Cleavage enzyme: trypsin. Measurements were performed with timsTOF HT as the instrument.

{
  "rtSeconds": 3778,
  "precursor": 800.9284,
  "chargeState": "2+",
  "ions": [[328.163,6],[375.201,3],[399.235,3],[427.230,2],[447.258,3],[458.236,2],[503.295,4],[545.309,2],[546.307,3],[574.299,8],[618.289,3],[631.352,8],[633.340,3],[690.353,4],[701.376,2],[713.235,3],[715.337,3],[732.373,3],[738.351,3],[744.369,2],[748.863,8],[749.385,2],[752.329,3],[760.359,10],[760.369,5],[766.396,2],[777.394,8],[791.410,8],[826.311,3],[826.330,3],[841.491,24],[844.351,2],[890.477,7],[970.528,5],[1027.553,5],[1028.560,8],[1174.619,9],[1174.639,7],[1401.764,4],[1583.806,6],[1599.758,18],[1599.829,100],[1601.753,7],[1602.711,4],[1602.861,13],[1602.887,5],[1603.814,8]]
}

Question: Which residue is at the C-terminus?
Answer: R (arginine).

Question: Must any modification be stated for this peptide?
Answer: No, nothing to report.

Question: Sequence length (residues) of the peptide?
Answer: The peptide has 16 residues.

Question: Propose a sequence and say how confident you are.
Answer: AAGQVFGEPIGAQSLR, very high

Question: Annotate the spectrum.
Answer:
328.163 → b4
375.201 → internal QVF
399.235 → a5
427.230 → b5
503.295 → y4
546.307 → a6
574.299 → b6
631.352 → y6
701.376 → y13²⁺
760.359 → b8
841.491 → y8
970.528 → y9
1027.553 → y10
1174.619 → y11
1401.764 → y13

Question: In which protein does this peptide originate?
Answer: Internal (Core) protein (A0A6M4B765, Pseudomonas phage), residues 453 to 468.